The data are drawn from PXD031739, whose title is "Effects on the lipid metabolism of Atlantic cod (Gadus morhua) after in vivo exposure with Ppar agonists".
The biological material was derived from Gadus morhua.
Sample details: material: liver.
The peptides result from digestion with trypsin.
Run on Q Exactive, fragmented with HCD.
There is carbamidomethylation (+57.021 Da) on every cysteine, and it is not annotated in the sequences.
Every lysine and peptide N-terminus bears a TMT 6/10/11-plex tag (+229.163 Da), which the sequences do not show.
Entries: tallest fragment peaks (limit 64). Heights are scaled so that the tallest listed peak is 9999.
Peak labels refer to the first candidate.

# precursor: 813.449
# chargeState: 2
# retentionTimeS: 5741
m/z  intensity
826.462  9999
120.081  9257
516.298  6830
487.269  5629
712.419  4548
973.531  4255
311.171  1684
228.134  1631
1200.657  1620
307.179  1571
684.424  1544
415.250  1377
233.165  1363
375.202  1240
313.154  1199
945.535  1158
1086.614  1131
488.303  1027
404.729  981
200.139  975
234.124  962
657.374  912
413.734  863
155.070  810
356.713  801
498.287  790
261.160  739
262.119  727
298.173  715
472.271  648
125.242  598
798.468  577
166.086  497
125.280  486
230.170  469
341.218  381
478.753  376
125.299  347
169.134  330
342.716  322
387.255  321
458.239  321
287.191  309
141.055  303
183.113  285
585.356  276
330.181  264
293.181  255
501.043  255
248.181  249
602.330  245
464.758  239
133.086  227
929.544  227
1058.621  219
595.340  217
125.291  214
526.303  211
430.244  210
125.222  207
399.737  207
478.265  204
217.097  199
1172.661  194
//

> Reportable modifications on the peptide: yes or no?
No, none to report.

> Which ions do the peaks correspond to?
imm(F) (120.081), y1 (166.086), internal LN-CO (200.139), internal LN (228.134), whole tag (230.170), internal FL-CO (233.165), internal NF-CO (234.124), internal FL (261.160), internal NF (262.119), b1 (287.191), internal TPV (298.173), internal PVN (311.171), y2 (313.154), internal LNL (341.218), internal NFL (375.202), a2 (387.255), b2 (415.250), internal PVNF (458.239), a3 (488.303), b3-H2O (498.287), b3 (516.298), b4-H2O (595.340), a5 (684.424), b5 (712.419), a6 (798.468), b6 (826.462), a7 (945.535), b7 (973.531), a8 (1058.621), b8 (1086.614), a9 (1172.661), b9 (1200.657)

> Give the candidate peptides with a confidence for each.
GQTPVNFLNLFF
How sure: 99%

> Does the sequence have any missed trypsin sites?
Count: 0.

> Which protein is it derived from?
Ependymin (A0A8C4ZDI5), residues 181 to 192.

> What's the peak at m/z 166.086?
At m/z 166.086: y1, corresponding to the last residue (F), charge 1+.

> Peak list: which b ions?
b1, b2, b3, b5, b6, b7, b8 and b9.